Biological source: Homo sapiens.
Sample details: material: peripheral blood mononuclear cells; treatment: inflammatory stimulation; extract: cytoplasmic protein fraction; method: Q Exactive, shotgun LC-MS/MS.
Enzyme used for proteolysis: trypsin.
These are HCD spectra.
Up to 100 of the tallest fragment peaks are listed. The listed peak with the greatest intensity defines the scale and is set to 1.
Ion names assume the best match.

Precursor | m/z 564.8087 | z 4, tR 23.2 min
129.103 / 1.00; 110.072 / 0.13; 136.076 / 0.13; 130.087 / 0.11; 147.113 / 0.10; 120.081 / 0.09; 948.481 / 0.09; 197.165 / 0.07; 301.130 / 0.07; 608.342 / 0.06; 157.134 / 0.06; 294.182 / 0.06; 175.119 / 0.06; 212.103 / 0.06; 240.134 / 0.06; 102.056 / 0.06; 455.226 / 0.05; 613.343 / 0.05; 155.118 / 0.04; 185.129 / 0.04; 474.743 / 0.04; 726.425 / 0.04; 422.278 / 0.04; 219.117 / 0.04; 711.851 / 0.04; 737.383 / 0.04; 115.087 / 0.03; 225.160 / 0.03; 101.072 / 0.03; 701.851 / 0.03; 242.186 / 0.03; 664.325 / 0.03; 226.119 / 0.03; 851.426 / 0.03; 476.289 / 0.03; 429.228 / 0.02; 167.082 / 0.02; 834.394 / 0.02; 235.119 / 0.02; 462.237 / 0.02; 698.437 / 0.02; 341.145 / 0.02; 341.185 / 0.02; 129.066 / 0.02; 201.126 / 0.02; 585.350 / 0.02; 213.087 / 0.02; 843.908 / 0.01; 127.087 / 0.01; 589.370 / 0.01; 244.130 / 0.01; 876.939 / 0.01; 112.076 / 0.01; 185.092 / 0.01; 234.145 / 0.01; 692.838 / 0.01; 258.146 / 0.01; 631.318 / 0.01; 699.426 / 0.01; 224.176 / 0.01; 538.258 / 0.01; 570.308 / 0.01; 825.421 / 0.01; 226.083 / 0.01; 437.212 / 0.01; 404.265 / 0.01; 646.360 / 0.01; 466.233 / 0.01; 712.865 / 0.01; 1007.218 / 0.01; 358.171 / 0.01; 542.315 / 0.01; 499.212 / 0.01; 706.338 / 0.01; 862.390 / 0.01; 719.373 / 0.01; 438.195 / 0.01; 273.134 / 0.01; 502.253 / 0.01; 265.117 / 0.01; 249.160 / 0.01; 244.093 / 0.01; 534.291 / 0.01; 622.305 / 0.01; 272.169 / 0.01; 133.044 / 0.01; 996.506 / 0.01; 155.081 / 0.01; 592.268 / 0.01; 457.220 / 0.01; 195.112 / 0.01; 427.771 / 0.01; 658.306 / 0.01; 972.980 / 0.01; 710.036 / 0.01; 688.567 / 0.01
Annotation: y1 147.113, y2 294.182, y3 422.278, y5 608.342, y6 737.383, y7 851.426, y8 948.481, y8++ 474.743, y12++ 701.851, y18+++ 710.036, b2 242.186, b7++ 427.771, b8++ 476.289, y1-H2O 129.103, y1-NH3 130.087, y3-H2O 404.265, y4-NH3 534.291, y6-H2O 719.373, y7-NH3 834.394, y8-NH3++ 466.233, y12-H2O++ 692.838, b2-H2O 224.176, b2-NH3 225.160, b11-NH3++ 646.360, internal PNE 341.145, internal PDK 341.185, internal DKN 358.171, internal KYH 429.228, internal PDKN 455.226, internal GEKF 462.237, imm(E) 102.056, imm(H) 110.072, imm(F) 120.081, imm(Y) 136.076
Proposed sequence: KLALKYHPDKNPNEGEKFK
Confidence: 99%
Theoretical neutral mass: 2255.2063 Da; Precursor mass error: -0.2 ppm; Share of listed intensity explained: 64%; Backbone bonds with an ion: 11 of 18; Source protein: DnaJ homolog subfamily A member 1 (DNAJA1, P31689); Residues: 28-46; Order not shown by the fragments: A3-H7, D9-N11, G15-E16